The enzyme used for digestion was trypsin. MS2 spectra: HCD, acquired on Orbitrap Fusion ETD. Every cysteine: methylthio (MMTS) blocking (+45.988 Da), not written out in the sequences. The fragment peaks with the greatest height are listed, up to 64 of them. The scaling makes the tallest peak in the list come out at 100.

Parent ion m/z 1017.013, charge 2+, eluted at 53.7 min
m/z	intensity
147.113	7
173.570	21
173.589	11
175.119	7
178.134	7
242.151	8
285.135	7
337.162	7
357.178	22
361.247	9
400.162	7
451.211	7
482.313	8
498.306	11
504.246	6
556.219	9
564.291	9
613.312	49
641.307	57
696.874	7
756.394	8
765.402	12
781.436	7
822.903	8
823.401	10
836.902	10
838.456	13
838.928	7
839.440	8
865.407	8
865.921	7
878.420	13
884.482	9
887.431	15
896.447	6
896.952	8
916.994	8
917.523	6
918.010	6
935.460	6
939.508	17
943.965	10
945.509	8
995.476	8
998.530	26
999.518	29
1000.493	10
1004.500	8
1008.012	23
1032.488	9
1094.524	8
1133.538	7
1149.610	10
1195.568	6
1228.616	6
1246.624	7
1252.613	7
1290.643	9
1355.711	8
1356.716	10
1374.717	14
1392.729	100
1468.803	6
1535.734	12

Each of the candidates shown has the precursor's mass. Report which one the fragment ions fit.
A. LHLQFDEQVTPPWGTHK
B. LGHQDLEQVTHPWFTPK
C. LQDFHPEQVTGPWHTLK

Candidate C, LQDFHPEQVTGPWHTLK.

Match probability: 99%
Explained peaks: 1392.729 -> y12, 641.307 -> b5, 613.312 -> a5, 1008.012 -> precursor-H2O++, 357.178 -> b3, 939.508 -> y8, 887.431 -> b15++, 1374.717 -> y12-H2O, 878.420 -> b15-H2O++, 838.456 -> y7, 765.402 -> y13++, 1535.734 -> b13, 498.306 -> y4, 943.965 -> b16++, 1149.610 -> y10-NH3, 836.902 -> b14++, 361.247 -> y3, 756.394 -> y13-H2O++, 1094.524 -> b9, 242.151 -> b2, 896.952 -> y15++ M+1, 995.476 -> b8, 696.874 -> y12++, 781.436 -> y6, 147.113 -> y1, 838.928 -> y14++, 400.162 -> int(DFH), 285.135 -> int(FH), 1252.613 -> b11, 504.246 -> b4, 1195.568 -> b10, 935.460 -> b16-NH3++, 896.447 -> y15++